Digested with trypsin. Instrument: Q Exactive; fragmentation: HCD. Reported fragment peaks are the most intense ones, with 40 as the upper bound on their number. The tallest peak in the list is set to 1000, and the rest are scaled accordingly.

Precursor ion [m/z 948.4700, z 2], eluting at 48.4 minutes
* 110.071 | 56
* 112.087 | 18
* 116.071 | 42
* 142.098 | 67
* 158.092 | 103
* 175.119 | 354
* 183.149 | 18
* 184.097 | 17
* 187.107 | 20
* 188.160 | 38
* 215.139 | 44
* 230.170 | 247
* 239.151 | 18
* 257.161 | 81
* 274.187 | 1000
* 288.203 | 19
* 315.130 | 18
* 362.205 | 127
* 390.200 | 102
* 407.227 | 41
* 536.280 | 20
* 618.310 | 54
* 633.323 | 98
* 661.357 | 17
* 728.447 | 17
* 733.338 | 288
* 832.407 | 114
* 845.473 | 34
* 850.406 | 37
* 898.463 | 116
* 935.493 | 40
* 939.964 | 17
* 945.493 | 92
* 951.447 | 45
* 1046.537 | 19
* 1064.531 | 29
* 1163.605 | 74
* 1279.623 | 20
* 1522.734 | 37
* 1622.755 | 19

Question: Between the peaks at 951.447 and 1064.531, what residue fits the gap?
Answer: The gap amounts to 113.084; the matching residue is leucine or isoleucine (L/I) at residue mass 113.084.

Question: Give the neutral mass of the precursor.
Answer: 1894.925 Da, where the mass equals 2 times (m/z − 1.00728).

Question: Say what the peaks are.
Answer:
- y1, 175.119
- y2, 274.187
- y4, 536.280
- y7, 850.406
- y8, 951.447
- y9, 1064.531
- y10, 1163.605
- b1, 390.200
- b2, 618.310
- b3, 733.338
- b4, 832.407
- b5, 945.493
- b6, 1046.537
- b11, 1622.755
- y1-NH3, 158.092
- y2-NH3, 257.161
- a1, 362.205
- parent-NH3²⁺, 939.964
- internal LT, 215.139
- internal GQE, 315.130
- immonium R-NH3, 112.087
- cleaved tag, 230.170

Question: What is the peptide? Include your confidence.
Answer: (+229.16)-C(+57.02)K(+100.02)DVLTGQEFDVR
Estimated confidence: fairly confident

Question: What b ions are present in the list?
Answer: b1, b2, b3, b4, b5, b6 and b11.

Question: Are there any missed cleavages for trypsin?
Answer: None were missed.

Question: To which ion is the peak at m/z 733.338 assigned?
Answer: Ion: b3. m/z: 733.338. Corresponds to the first 3 residues (CKD), charge 1+.

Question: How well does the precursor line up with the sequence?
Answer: That is an error of -2.3 ppm, since the calculated m/z is 948.4722.